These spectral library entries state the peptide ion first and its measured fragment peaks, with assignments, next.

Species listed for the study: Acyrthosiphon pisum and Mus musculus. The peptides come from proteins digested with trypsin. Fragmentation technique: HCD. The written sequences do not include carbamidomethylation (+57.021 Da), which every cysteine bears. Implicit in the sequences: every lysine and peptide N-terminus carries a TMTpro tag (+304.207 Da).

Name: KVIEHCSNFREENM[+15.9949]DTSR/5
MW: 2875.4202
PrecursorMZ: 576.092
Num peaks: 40
110.07 999 Imm-H
175.12 160 y1
363.20 312 y3
369.26 134 b1++
388.29 62
405.93 141 b5+++
418.80 349 b2++
449.94 84
475.34 301 b3++
478.23 102 y4
525.86 145
539.36 74
539.86 983 b4++
560.09 66
563.29 160 precursor-CH4SO^5
563.49 228 precursor-CH4SO^5 M+1
563.69 193 precursor-CH4SO^5 M+2
567.29 78
567.78 72
578.91 76
594.39 95
608.39 198 b5++
660.83 74
664.83 136
665.08 228
665.33 261
675.81 89
676.31 91
681.08 117
681.33 137
719.32 415 y12-CH4SO++
751.32 186 y12++
790.83 87
799.34 591 y13-CH4SO++
831.34 199 y13++
867.87 174
922.59 80
923.59 106
932.39 127
988.93 66
Probability correct: 99%